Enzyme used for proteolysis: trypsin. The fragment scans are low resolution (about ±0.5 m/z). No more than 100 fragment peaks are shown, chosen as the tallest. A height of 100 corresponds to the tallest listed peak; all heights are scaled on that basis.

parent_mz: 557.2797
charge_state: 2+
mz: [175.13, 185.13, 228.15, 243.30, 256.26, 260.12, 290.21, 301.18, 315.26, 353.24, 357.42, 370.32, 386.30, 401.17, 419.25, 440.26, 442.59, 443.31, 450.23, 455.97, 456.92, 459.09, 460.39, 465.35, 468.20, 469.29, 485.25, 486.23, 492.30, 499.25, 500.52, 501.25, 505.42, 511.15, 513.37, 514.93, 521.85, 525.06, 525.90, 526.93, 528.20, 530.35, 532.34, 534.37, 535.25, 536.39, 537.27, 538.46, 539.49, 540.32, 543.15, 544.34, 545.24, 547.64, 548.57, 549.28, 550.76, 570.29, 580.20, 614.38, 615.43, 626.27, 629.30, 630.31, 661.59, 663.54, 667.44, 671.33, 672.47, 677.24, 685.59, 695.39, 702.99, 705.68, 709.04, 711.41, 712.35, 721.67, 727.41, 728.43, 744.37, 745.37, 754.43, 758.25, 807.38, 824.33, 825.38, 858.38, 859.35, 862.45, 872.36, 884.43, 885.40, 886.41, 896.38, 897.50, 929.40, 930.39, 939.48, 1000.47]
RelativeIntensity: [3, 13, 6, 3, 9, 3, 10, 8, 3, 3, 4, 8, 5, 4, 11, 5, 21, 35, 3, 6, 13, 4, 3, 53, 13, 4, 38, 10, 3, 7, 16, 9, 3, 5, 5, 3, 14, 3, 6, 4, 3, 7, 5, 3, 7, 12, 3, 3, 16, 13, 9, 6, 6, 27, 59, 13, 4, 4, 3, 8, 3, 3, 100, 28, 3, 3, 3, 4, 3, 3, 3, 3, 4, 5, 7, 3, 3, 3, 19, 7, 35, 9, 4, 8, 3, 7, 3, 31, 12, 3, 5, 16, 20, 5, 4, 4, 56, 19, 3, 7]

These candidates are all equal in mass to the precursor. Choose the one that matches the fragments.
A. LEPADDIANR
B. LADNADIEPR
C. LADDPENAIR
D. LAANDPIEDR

The answer is D.

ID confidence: 99%
Matched peaks:
175.13 → y1
185.13 → b2
228.15 → a3
256.26 → b3
290.21 → y2
353.24 → b4-NH3
370.32 → b4
401.17 → y3-H2O
419.25 → y3
465.35 → y8++
468.20 → b5-NH3
469.29 → b5-NH3 iso1
485.25 → b5
486.23 → b5 iso1
532.34 → y4
548.57 → prec-H2O++
629.30 → y5
630.31 → y5 iso1
695.39 → b7
727.41 → y6-NH3
728.43 → y6-NH3 iso1
744.37 → y6
745.37 → y6 iso1
807.38 → b8-NH3
824.33 → b8
825.38 → b8 iso1
858.38 → y7
859.35 → y7 iso1
929.40 → y8
930.39 → y8 iso1
939.48 → b9
1000.47 → y9